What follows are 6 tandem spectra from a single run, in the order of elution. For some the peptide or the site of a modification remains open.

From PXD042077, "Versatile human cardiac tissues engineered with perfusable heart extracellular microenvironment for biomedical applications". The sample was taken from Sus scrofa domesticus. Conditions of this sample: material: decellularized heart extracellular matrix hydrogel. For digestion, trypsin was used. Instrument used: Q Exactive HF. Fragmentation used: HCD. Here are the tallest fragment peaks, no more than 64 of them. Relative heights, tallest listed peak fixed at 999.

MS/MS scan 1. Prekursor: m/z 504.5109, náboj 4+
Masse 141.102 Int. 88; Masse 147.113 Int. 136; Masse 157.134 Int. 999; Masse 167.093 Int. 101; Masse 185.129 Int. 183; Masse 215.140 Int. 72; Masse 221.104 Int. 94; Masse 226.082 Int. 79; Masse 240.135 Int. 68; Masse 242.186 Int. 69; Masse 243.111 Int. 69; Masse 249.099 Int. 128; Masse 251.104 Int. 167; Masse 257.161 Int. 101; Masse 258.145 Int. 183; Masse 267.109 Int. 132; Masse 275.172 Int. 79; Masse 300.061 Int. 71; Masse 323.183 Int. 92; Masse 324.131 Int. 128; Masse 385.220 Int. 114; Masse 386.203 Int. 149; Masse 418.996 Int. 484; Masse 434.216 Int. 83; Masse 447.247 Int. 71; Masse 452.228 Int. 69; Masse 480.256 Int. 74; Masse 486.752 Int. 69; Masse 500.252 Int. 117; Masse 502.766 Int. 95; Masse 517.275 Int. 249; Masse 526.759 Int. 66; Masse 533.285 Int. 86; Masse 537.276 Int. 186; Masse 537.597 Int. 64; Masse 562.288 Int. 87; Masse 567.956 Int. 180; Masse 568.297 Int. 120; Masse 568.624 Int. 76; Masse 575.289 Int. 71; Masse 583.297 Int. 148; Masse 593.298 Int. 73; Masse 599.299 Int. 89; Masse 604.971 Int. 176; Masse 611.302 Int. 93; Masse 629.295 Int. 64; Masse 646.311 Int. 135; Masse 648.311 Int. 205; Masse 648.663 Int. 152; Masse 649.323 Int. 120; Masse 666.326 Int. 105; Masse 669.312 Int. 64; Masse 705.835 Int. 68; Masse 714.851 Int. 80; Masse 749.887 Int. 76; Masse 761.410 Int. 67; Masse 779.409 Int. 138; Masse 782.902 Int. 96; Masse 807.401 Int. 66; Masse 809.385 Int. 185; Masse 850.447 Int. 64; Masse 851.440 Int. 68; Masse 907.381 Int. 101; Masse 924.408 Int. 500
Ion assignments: 147.113 -> y1, 157.134 -> a2, 185.129 -> b2, 242.186 -> internal-LK, 243.111 -> internal-NQ, 257.161 -> y2-H2O, 258.145 -> y2-NH3, 275.172 -> y2, 323.183 -> internal-H(cam)K, 324.131 -> internal-EH(cam), 385.220 -> y3-H2O, 386.203 -> y3-NH3, 434.216 -> internal-EH(cam)K-H2O, 452.228 -> internal-EH(cam)K, 486.752 -> y15 4+, 500.252 -> b12 3+, 517.275 -> y4, 526.759 -> y8 2+, 537.276 -> internal-H(cam)KVD, 567.956 -> y13 3+, 583.297 -> y9 2+, 629.295 -> y5-NH3, 646.311 -> y5, 648.663 -> y15 3+, 749.887 -> b12 2+, 809.385 -> y6, 850.447 -> b7, 851.440 -> y13 2+, 907.381 -> y7-NH3, 924.408 -> y7
Candidates, best first:
1) ALEH(cam)KVDLKDYENQQK, 0.25
2) ALEHKVD(cam)LKDYENQQK, 0.20
3) ALEHK(cam)VDLKDYENQQK, 0.15
4) (cam)-ALEHKVDLKDYENQQK, 0.10
The site of the modification is ambiguous.

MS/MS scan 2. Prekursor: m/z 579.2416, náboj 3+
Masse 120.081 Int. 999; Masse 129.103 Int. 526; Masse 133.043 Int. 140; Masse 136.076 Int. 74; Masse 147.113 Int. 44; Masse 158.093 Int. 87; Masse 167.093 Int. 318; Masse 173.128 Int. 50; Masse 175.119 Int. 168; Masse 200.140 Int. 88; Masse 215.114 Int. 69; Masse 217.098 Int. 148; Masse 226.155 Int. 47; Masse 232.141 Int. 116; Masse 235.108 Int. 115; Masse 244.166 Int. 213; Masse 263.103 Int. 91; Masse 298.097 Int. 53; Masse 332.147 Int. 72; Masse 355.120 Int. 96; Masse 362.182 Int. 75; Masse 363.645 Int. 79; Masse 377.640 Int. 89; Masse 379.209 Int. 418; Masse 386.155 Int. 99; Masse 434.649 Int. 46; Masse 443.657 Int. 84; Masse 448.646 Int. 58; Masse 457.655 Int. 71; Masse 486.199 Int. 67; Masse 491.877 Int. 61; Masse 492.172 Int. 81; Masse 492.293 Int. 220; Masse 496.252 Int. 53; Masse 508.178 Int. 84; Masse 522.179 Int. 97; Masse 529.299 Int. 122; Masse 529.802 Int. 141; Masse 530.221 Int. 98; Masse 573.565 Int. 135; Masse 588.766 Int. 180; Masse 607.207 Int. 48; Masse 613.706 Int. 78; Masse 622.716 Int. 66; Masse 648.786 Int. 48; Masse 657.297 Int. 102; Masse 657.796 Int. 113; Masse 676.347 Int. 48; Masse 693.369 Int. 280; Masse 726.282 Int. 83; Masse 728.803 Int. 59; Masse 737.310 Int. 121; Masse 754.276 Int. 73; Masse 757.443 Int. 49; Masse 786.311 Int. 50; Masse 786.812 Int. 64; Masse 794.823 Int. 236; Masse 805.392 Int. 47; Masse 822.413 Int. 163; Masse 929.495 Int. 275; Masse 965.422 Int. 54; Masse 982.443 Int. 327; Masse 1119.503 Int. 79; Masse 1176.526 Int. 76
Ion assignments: 120.081 -> imm F, 133.043 -> imm C(cam), 158.093 -> y1-NH3, 175.119 -> y1, 215.114 -> y2-NH3, 232.141 -> y2, 235.108 -> a2, 263.103 -> b2, 298.097 -> internal-C(cam)H, 332.147 -> internal-HH(cam), 355.120 -> internal-H(cam)C(cam), 362.182 -> y3-NH3, 377.640 -> b5 2+, 379.209 -> y3, 448.646 -> b6-H2O 2+, 457.655 -> b6 2+, 491.877 -> y11 3+, 492.293 -> y4, 522.179 -> b7 2+, 530.221 -> y12 3+, 573.565 -> precursor-NH3 3+, 588.766 -> y9 2+, 607.207 -> internal-DC(cam)HH(cam), 613.706 -> b9-H2O 2+, 622.716 -> b9 2+, 648.786 -> y10-NH3 2+, 657.297 -> y10 2+, 657.796 -> y10 2+ isotope, 676.347 -> y6-NH3, 693.369 -> y6, 726.282 -> a5, 728.803 -> y11-NH3 2+, 737.310 -> y11 2+, 754.276 -> b5, 786.311 -> y12-NH3 2+, 786.812 -> y12-NH3 2+ isotope, 794.823 -> y12 2+, 805.392 -> y7-NH3, 822.413 -> y7, 965.422 -> y8-NH3, 982.443 -> y8, 1176.526 -> y9
Candidates, best first:
1) FDC(cam)HH(cam)C(cam)ENSLFGR, 0.70

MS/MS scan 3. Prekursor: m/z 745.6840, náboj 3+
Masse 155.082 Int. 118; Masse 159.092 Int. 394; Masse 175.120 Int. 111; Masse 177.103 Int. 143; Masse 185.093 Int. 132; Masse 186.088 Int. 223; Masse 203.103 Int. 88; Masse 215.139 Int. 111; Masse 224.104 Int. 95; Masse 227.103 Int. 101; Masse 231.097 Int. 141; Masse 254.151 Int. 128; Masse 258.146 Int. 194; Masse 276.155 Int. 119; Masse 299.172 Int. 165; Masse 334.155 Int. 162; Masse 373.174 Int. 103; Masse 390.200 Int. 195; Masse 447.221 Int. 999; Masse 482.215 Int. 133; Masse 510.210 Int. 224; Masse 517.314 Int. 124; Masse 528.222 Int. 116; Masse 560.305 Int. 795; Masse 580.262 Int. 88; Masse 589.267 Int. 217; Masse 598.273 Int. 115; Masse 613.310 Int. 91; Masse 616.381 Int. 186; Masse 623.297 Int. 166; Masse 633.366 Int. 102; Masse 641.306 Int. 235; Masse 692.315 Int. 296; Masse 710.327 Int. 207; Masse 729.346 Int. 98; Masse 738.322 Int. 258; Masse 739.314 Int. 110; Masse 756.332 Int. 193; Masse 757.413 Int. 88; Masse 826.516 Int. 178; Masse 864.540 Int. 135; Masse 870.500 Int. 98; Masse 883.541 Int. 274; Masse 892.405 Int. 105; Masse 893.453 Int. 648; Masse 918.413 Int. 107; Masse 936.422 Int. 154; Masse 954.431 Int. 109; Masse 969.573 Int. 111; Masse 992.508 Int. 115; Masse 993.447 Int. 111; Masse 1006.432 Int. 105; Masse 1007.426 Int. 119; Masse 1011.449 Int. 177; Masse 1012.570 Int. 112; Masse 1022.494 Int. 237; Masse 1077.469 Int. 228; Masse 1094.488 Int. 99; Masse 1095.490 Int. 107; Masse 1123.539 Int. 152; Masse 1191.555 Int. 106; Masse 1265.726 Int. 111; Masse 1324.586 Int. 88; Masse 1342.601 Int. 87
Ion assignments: 159.092 -> imm W, 185.093 -> internal-TT-H2O, 203.103 -> internal-TT, 231.097 -> internal-TE, 258.146 -> y2-H2O, 276.155 -> y2, 334.155 -> internal-FW, 373.174 -> y3-NH3, 390.200 -> y3, 447.221 -> y4, 510.210 -> b5-H2O, 528.222 -> b5, 560.305 -> y5, 598.273 -> b12-H2O 2+, 613.310 -> a6, 623.297 -> b6-H2O, 641.306 -> b6, 738.322 -> b7-H2O, 756.332 -> b7, 893.453 -> y7, 936.422 -> b9-H2O, 954.431 -> b9, 993.447 -> b10-H2O, 1011.449 -> b10, 1022.494 -> y8, 1094.488 -> b11-H2O, 1095.490 -> b11-H2O isotope, 1123.539 -> y9, 1324.586 -> b13-H2O, 1342.601 -> b13
Candidates, best first:
1) EGFGHLS(fo)PTGTTEFWLGNEK, 0.90
Mass error: +1.0 ppm
Matched intensity: 58%
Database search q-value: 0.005

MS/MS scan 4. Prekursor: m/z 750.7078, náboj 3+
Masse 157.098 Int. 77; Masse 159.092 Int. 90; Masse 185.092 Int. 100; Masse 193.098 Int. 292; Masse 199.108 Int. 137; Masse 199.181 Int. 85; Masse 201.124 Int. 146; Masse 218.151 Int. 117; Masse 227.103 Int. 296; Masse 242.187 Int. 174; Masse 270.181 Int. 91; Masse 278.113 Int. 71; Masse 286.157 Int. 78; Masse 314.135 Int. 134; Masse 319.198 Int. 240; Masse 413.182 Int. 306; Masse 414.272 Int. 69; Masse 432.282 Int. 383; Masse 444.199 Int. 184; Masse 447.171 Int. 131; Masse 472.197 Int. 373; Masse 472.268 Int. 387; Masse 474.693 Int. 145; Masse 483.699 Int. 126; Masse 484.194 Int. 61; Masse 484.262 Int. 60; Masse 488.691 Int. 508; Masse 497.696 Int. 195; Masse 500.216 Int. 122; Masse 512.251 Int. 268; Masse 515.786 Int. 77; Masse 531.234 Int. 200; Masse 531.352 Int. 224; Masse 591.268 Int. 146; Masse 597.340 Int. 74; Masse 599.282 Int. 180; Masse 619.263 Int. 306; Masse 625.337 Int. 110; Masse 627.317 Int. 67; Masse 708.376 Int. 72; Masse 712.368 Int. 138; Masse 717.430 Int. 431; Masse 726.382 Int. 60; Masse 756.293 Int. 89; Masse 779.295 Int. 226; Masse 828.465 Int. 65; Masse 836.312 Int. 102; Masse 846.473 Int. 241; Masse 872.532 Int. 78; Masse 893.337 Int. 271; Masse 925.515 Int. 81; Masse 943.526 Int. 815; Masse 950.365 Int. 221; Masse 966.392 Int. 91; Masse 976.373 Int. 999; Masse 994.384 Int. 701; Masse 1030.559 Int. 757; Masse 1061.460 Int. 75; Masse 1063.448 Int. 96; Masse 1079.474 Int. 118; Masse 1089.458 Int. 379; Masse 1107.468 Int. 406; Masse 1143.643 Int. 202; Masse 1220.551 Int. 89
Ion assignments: 157.098 -> internal-SP-CO, 159.092 -> imm W, 185.092 -> internal-SP, 193.098 -> a1, 199.108 -> internal-PE-CO, 201.124 -> y2-NH3, 218.151 -> y2, 227.103 -> internal-PE, 278.113 -> b2, 286.157 -> internal-WV, 314.135 -> internal-SPE, 319.198 -> y3, 413.182 -> internal-PEW, 414.272 -> y4-H2O, 432.282 -> y4, 444.199 -> a4, 447.171 -> b8 2+, 472.197 -> b4, 472.268 -> y8 2+, 488.691 -> b9-H2O 2+, 497.696 -> b9 2+, 500.216 -> internal-SPEW, 512.251 -> internal-PEWV, 515.786 -> y9 2+, 531.352 -> y5, 591.268 -> a5, 619.263 -> b5, 625.337 -> internal-PEWVL, 717.430 -> y6, 726.382 -> internal-PEWVLT, 779.295 -> b6, 828.465 -> y7-H2O, 836.312 -> b7, 846.473 -> y7, 893.337 -> b8, 925.515 -> y8-H2O, 943.526 -> y8, 966.392 -> a9, 976.373 -> b9-H2O, 994.384 -> b9, 1030.559 -> y9, 1079.474 -> a10, 1089.458 -> b10-H2O, 1107.468 -> b10, 1143.643 -> y10, 1220.551 -> b11
Candidates, best first:
1) (cam)-YGGHFC(cam)GGTLISPEWVLTAK, 0.65
2) YGGH(cam)FC(cam)GGTLISPEWVLTAK, 0.05
The site of the modification is ambiguous.

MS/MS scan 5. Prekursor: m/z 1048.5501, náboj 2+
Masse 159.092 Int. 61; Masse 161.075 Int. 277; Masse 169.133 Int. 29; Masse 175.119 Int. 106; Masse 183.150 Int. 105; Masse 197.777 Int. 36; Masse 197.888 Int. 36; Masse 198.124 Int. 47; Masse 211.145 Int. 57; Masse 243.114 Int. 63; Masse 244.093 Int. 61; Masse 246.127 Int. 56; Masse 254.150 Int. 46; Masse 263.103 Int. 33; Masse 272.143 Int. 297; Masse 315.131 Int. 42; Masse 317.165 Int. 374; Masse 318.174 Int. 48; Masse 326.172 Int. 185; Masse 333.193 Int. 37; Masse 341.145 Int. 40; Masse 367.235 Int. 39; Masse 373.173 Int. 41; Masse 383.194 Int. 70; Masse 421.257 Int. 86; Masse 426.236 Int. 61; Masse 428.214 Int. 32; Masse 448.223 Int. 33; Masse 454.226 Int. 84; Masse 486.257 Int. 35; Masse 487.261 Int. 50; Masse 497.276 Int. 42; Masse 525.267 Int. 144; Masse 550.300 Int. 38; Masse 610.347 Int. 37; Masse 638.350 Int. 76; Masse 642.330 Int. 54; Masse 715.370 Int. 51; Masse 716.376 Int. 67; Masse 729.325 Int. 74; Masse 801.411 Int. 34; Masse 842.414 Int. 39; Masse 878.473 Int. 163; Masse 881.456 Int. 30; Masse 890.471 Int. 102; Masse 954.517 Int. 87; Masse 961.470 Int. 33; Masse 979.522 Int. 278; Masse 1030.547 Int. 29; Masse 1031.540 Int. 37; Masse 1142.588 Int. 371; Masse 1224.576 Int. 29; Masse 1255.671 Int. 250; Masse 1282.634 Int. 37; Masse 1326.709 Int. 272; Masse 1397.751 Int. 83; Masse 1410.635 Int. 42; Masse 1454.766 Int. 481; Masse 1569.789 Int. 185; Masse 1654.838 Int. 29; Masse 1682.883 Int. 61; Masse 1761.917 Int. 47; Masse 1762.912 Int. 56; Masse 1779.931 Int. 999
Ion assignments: 161.075 -> a1, 175.119 -> y1, 183.150 -> internal-PL-CO, 211.145 -> internal-PL, 244.093 -> internal-DGA, 315.131 -> internal-DGAA, 317.165 -> b2, 326.172 -> internal-PLD, 383.194 -> internal-PLDG, 421.257 -> y3, 525.267 -> internal-PLDGAA, 550.300 -> y4, 642.330 -> b5, 878.473 -> y8, 881.456 -> y17-H2O 2+, 890.471 -> y17 2+, 954.517 -> b9, 979.522 -> y9, 1142.588 -> y10, 1255.671 -> y11, 1326.709 -> y12, 1397.751 -> y13, 1454.766 -> y14, 1569.789 -> y15, 1682.883 -> y16, 1761.917 -> y17-H2O, 1762.912 -> y17-NH3, 1779.931 -> y17
Candidates, best first:
1) (cam)-MKPLDGAALYTGSALEFVR, 0.60
2) M(cam)KPLDGAALYTGSALEFVR, 0.10
The site of the modification is ambiguous.

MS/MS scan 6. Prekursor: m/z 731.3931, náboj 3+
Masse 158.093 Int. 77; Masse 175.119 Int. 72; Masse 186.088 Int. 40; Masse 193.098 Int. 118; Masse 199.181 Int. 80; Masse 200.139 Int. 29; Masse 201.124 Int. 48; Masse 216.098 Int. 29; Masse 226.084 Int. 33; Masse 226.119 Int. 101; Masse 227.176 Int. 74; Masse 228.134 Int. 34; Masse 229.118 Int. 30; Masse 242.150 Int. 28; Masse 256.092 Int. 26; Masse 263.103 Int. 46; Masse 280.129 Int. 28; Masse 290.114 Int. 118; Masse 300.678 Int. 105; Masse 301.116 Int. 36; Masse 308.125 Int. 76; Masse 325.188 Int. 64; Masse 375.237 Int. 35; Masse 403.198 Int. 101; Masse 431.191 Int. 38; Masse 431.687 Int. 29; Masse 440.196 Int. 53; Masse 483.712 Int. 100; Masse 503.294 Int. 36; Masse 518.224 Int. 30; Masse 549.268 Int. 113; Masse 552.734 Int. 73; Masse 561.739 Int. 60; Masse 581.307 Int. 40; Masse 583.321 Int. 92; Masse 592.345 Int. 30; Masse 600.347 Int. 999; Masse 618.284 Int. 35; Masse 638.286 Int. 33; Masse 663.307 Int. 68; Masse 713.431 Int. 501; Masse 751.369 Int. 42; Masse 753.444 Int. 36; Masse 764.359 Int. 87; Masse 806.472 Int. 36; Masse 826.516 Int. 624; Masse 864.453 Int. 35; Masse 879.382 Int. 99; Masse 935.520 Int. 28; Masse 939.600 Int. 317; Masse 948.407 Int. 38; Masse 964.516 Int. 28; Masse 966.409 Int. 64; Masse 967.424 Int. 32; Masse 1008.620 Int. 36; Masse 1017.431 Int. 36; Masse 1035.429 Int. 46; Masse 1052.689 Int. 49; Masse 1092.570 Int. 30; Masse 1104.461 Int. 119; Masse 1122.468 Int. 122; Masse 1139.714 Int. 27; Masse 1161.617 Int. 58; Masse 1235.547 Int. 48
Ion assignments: 158.093 -> y1-NH3, 175.119 -> y1, 193.098 -> a1, 199.181 -> internal-LL-CO, 200.139 -> internal-QV-CO, 201.124 -> internal-SI, 216.098 -> internal-NT, 226.119 -> internal-PQ, 227.176 -> internal-LL, 228.134 -> internal-QV, 242.150 -> internal-IQ, 280.129 -> a2, 290.114 -> b2-H2O, 300.678 -> y5 2+, 308.125 -> b2, 325.188 -> internal-PQV, 375.237 -> y3, 403.198 -> b3-H2O, 503.294 -> y4, 549.268 -> b4, 583.321 -> y5-NH3, 600.347 -> y5, 663.307 -> b5, 713.431 -> y6, 764.359 -> b6, 826.516 -> y7, 879.382 -> b7, 939.600 -> y8, 948.407 -> b8-H2O, 1052.689 -> y9, 1122.468 -> b10-H2O, 1139.714 -> y10, 1235.547 -> b11-H2O
Candidates, best first:
1) (cam)-YSIQNTDSSSLLIIPQVTR, 0.70